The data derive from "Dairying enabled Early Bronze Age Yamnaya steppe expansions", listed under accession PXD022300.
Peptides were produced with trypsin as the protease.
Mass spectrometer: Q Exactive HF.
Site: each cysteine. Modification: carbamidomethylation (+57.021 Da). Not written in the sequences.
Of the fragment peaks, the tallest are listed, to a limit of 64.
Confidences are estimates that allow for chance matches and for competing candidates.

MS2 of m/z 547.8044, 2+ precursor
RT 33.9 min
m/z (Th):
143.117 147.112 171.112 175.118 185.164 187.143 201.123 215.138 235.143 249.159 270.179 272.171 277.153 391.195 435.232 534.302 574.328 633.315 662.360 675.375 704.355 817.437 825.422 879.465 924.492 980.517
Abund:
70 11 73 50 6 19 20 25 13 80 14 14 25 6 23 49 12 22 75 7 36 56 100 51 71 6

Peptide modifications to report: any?
No, there is none to report.

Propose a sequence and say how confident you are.
AVVYQVYPR (prob. 0.99)

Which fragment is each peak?
825.422 -> y6, 662.360 -> y5, 171.112 -> b2, 924.492 -> y7, 143.117 -> a2, 175.118 -> y1, 534.302 -> y4, 435.232 -> y3, 272.171 -> y2, 270.179 -> b3, 391.195 -> int VYQ

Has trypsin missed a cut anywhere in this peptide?
Missed sites: 0.

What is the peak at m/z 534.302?
At m/z 534.302 the ion is y4, which denotes the last 4 residues (VYPR), charge 1+.

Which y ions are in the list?
y1, y2, y3, y4, y5, y6 and y7.